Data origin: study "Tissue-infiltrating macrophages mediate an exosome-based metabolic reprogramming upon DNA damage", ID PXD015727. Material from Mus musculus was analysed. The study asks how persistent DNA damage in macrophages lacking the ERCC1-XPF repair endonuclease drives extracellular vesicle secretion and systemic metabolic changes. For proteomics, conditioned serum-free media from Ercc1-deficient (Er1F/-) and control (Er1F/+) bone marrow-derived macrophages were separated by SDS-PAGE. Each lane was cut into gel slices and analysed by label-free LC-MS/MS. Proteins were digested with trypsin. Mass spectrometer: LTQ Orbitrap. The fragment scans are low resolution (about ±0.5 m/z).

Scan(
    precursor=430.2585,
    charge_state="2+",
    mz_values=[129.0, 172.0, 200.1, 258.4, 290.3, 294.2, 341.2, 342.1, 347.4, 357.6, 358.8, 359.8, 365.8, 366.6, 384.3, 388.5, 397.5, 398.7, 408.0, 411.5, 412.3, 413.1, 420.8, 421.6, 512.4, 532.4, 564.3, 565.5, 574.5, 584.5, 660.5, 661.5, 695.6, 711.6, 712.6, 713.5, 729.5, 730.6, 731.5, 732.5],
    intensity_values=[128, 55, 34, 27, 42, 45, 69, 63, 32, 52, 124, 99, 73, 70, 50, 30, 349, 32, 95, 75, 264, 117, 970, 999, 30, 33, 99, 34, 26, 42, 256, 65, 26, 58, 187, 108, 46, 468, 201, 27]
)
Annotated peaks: 347.4 (y3 +VTK); 532.4 (y5 +GK); 660.5 (y7 +GA); 129.0 (b1 +(cam)-A); 200.1 (b2 +A); 695.6 (b8-H2O); 172.0 (a2); 584.5 (a7); 421.6 (parent-H2O(2+)); 661.5 (y7+i)
ID: (cam)-AAGAGKVTK [moderate, 75%]